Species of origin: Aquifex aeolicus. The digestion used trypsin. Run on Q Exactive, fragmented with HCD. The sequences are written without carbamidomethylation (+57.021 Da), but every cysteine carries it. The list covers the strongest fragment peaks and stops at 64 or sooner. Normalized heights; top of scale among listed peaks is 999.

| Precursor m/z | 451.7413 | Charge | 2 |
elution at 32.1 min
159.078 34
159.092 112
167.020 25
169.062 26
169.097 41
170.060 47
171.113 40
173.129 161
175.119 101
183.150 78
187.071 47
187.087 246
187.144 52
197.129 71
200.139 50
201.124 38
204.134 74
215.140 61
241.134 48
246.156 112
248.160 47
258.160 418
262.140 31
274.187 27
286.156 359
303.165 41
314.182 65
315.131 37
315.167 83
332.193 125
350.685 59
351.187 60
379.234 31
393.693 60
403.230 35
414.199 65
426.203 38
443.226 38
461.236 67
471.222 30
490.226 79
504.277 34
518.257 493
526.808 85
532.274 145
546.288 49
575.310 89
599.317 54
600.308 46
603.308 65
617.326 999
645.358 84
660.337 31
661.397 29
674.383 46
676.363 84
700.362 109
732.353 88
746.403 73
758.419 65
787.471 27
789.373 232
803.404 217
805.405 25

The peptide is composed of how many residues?
Length: 8 residues.

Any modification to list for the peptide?
None to report.

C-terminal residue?
K, lysine.

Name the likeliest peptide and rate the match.
VWVGEQGK [99%]

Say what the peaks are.
159.078 (int GE-CO); 159.092 (Imm-W); 169.062 (int GE-H2O); 187.071 (int GE); 204.134 (y2); 258.160 (a2); 286.156 (b2); 314.182 (y3-H2O); 315.131 (int GEQ); 315.167 (y3-NH3); 332.193 (y3); 393.693 (y7-NH3++); 414.199 (int VGEQ); 443.226 (p-NH3++); 461.236 (y4); 518.257 (y5); 599.317 (y6-H2O); 617.326 (y6); 803.404 (y7)